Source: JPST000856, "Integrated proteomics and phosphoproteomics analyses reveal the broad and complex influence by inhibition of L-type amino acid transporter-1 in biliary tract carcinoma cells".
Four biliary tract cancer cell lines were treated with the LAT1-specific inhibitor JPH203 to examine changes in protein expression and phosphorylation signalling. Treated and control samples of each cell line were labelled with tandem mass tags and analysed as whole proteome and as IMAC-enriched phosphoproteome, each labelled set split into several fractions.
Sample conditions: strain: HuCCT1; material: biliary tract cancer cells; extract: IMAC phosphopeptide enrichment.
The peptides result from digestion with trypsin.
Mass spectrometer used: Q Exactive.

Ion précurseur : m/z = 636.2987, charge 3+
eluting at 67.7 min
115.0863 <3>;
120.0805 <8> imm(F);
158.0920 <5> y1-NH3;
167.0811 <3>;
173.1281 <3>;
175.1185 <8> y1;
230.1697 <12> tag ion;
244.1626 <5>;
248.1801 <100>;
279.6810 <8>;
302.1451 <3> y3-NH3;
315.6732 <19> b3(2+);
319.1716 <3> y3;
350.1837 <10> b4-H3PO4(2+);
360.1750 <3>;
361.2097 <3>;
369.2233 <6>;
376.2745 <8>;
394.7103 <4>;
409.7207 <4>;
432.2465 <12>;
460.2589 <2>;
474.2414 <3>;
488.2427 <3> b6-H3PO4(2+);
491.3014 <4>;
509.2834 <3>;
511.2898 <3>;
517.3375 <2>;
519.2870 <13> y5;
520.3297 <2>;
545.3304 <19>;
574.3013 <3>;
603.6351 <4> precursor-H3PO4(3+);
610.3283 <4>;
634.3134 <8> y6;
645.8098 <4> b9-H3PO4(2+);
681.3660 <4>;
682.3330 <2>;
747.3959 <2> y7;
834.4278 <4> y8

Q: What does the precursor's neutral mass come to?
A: 1905.874 Da, from (m/z − 1.00728) × 3.

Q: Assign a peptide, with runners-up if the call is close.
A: [+229.1629]-REDS[+79.9663]FESLDSLGSR
Confidence: confident

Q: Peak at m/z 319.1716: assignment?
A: The peak at m/z 319.1716 is y3: the last 3 residues (GSR), charge 1+.

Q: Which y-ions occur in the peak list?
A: y1, y3, y5, y6, y7 and y8.

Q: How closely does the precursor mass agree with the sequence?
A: Taking 636.2964 as the calculated m/z, the error equals +3.7 ppm.